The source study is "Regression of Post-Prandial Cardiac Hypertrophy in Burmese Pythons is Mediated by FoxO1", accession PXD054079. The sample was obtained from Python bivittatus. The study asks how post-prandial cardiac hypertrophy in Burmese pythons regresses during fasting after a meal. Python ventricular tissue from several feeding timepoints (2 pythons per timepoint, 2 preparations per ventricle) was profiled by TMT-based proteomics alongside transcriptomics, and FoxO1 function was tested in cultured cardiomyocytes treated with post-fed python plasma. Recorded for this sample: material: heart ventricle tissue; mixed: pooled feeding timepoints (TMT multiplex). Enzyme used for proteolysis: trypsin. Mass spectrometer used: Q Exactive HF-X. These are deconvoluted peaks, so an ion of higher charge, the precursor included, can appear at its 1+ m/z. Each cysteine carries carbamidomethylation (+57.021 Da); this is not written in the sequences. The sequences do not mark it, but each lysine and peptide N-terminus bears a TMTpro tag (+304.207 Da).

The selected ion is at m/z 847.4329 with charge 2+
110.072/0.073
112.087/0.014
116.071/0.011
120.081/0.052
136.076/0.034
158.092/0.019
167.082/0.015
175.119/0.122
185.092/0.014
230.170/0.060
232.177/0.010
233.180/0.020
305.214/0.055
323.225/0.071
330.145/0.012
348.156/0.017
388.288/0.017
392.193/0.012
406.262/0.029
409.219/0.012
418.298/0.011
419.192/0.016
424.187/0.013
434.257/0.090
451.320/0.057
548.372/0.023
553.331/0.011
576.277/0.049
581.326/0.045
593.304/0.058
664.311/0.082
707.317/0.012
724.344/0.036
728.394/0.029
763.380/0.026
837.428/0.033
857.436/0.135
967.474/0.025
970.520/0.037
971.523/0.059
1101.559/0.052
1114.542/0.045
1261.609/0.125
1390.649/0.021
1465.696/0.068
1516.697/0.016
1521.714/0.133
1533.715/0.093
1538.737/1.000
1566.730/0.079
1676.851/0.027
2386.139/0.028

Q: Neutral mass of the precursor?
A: The expression (m/z − 1.00728) × 2 evaluates to 1692.851 Da.

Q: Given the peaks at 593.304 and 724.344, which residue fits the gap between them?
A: Subtraction gives 131.040, which matches the residue mass of methionine (M) (131.040).

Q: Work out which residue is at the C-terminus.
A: Arginine (R)

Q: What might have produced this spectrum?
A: {"EFFEIMPSYAR": 0.99}

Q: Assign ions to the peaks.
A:
- 112.087: immonium R-NH3
- 120.081: immonium F
- 136.076: immonium Y
- 158.092: y1-NH3
- 175.119: y1
- 305.214: tag ion
- 330.145: internal PSY-H2O
- 348.156: internal PSY
- 392.193: y3-NH3
- 406.262: a1
- 409.219: y3
- 419.192: internal PSYA
- 424.187: internal FFE
- 434.257: b1
- 553.331: a2
- 576.277: y5-NH3
- 581.326: b2
- 593.304: y5
- 707.317: y6-NH3
- 724.344: y6
- 728.394: b3
- 837.428: y7
- 857.436: b4
- 970.520: b5
- 1101.559: b6

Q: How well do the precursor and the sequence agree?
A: A theoretical m/z of 847.4326 puts the error at +0.4 ppm.

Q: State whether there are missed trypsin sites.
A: None were missed.

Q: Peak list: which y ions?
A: y1, y3, y5, y6 and y7.